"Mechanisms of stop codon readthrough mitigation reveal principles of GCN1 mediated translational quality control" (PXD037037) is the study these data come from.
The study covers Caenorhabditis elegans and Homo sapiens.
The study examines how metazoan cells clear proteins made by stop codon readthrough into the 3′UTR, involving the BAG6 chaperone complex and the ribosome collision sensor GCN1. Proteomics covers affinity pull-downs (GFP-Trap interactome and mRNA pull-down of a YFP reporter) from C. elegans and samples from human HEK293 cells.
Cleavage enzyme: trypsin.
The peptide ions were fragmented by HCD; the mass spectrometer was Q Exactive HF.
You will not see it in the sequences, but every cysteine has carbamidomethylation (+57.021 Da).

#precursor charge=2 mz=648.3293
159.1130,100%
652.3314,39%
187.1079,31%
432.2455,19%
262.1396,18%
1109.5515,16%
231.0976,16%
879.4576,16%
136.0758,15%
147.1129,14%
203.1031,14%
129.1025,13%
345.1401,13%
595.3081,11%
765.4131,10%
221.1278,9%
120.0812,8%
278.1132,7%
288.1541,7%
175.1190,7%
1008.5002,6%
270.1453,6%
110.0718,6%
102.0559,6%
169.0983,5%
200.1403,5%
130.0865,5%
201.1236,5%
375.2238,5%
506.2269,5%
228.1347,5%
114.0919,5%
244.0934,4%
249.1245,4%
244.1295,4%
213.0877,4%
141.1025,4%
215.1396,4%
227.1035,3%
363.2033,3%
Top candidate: SVTENIGYGLDK, firm
Chemical formula: C56H90N14O21 | Calculated mass: 1294.6405 Da | Bonds covered: 10 of 11 | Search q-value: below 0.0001 | Taxon: Caenorhabditis elegans
Marked peaks: 159.1130: a2; 652.3314: y6; 187.1079: b2; 432.2455: y4; 262.1396: y2; 1109.5515: y10; 231.0976: TE internal; 879.4576: y8; 136.0758: Y immonium; 147.1129: y1; 203.1031: TE-CO internal; 129.1025: y1-H2O; 345.1401: TEN internal; 595.3081: y5; 765.4131: y7; 278.1132: GYG internal; 288.1541: b3; 1008.5002: y9; 270.1453: b3-H2O; 102.0559: E immonium; 169.0983: b2-H2O; 200.1403: NI-CO internal; 130.0865: y1-NH3; 201.1236: VT internal; 375.2238: y3; 228.1347: NI internal; 244.0934: EN internal; 244.1295: y2-H2O; 213.0877: TE-H2O internal